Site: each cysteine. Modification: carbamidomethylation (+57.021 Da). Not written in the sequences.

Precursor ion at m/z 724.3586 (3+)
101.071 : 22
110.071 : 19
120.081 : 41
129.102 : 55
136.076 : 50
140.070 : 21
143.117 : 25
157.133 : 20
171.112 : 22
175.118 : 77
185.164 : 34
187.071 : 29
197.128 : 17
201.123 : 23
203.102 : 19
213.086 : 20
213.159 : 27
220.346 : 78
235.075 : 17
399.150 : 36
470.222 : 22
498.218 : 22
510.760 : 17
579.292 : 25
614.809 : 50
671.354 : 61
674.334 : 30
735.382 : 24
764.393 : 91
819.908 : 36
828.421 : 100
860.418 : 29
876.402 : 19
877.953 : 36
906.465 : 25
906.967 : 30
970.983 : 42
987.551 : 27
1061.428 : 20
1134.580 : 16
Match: DTEGIQWLAHERPSGTFAR
Posterior probability: 90%
Could also be: none
Mods: none
Elemental formula: C95H143N29O30
Monoisotopic mass: 2170.0556 Da
Bonds covered: 8 of 18
Measured neutral mass: 2170.054 Da
Residues the ladder does not order: D1-I5, E11-R12, P13-A18
Annotated peaks: 101.071: imm Q, 110.071: imm H, 120.081: imm F, 143.117: GI-CO internal, 171.112: GI internal, 175.118: y1+, 187.071: EG internal, 498.218: b5-H2O+, 510.760: y9++, 579.292: y10++, 614.809: y11++, 671.354: y12++, 735.382: y7+, 764.393: y13++, 819.908: y14-NH3++, 828.421: y14++

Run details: The sample: organism: Homo sapiens; material: ancient dental calculus; protein fraction: insoluble (GuHCl). Digestion protease: trypsin.